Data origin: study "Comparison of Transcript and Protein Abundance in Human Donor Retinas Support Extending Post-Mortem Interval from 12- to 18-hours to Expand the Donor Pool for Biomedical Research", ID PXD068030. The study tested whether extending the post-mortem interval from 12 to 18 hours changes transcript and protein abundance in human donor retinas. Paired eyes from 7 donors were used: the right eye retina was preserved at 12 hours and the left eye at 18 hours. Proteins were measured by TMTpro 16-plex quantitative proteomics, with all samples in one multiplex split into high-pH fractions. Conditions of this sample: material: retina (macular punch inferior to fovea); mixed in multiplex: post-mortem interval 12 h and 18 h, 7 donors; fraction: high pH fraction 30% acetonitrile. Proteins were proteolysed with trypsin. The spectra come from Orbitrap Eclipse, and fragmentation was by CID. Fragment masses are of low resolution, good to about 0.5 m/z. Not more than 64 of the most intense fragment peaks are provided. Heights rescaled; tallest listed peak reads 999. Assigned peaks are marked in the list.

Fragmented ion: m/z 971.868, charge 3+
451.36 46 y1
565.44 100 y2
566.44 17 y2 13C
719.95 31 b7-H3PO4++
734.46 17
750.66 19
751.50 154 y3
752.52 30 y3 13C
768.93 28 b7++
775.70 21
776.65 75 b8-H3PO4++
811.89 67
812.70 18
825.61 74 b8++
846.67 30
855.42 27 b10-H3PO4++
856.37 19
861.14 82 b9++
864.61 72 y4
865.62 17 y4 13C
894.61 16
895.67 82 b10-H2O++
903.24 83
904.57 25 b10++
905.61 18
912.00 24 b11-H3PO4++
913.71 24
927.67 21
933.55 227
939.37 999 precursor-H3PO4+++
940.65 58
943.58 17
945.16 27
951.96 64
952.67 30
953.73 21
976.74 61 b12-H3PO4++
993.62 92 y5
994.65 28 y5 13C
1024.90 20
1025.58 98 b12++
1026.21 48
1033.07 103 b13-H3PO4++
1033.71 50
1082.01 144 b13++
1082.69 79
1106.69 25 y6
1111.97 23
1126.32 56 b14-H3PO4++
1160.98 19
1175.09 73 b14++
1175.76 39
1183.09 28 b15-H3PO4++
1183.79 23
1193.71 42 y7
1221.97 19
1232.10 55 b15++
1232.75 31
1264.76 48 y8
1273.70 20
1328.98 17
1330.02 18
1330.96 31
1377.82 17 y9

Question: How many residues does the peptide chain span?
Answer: Length: 16 residues.

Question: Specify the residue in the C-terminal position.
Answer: The residue is lysine (K).

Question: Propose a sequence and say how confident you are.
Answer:
- [TMTpro]-S[Phospho]LK[TMTpro]EENFIASIELWNK[TMTpro] (90%)

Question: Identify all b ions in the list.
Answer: b7, b8, b9, b10, b12, b13, b14 and b15.

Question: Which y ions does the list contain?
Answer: y1, y2, y3, y4, y5, y6, y7, y8 and y9.